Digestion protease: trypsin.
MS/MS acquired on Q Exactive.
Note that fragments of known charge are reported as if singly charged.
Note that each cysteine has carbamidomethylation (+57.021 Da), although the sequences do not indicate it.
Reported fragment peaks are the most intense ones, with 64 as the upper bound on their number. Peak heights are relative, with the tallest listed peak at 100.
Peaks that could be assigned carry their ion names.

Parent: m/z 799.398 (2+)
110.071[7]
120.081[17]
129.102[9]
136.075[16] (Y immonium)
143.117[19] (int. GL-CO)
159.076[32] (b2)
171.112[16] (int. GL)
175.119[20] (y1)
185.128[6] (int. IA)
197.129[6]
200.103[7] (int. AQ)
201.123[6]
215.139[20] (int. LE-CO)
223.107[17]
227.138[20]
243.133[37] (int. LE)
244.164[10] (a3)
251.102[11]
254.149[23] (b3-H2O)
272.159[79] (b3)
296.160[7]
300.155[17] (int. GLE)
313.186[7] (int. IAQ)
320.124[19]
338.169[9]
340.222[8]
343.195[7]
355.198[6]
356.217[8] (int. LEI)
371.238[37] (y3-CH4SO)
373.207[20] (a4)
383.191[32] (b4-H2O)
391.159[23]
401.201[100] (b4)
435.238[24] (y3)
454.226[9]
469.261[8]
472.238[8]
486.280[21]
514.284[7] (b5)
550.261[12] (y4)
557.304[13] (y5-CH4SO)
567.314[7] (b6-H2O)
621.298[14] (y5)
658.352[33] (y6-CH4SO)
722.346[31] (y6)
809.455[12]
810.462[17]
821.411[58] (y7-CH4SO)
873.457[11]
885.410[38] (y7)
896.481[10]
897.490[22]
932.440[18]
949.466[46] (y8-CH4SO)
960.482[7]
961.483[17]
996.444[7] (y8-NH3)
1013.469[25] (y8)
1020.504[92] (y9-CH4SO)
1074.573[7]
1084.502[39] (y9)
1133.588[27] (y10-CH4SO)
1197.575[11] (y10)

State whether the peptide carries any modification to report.
Yes, this peptide has oxidation on M13.

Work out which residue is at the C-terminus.
Arginine (R)

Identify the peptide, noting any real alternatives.
* TGLEIAQYTADIM(+15.99)R, 0.99

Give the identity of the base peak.
The ion at m/z 401.201 is b4, corresponding to the first 4 residues (TGLE), charge 1+.

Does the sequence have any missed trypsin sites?
No, none.

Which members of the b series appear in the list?
b2, b3, b4 and b5.